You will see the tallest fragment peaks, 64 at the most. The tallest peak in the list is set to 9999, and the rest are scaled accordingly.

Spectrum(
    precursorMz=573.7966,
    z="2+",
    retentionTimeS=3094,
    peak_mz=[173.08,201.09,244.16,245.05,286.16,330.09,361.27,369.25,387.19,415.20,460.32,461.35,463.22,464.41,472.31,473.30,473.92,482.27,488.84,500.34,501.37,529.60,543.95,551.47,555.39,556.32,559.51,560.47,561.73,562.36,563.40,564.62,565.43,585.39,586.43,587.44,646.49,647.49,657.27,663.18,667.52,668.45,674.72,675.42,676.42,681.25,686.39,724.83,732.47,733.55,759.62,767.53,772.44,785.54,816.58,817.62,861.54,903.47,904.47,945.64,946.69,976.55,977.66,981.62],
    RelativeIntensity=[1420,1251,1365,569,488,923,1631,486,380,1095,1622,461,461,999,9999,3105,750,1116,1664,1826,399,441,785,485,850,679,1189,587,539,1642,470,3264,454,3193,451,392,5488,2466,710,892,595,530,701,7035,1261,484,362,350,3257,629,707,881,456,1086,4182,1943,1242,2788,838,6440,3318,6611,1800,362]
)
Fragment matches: 244.16 [y2 +PK], 472.31 [y4 +PM], 585.39 [y5 +I], 732.47 [y6 +F], 861.54 [y7 +E], 976.55 [y8 +D], 488.84 [y8^2], 286.16 [b3 +AVD], 415.20 [b4 +E], 562.36 [b5 +F], 675.42 [b6 +I], 772.44 [b7 +P], 903.47 [b8 +M], 387.19 [a4], 564.62 [precursor-18^2], 473.30 [y4+i], 563.40 [b5+i], 586.43 [y5+i], 676.42 [b6+i], 733.55 [y6+i], 904.47 [b8+i], 977.66 [y8+i]
Best candidate: AVDEFIPMPK
Confidence in the match: very high
Could also be: none
Modifications: none; Mass error: -0.4 ppm; Cleavages seen: 7 of 9; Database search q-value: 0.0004

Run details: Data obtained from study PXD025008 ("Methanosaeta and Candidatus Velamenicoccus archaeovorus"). Digest: trypsin. Note that the data were acquired on LTQ Orbitrap Velos with CID fragmentation. Fragment masses are of low resolution, good to about 0.5 m/z.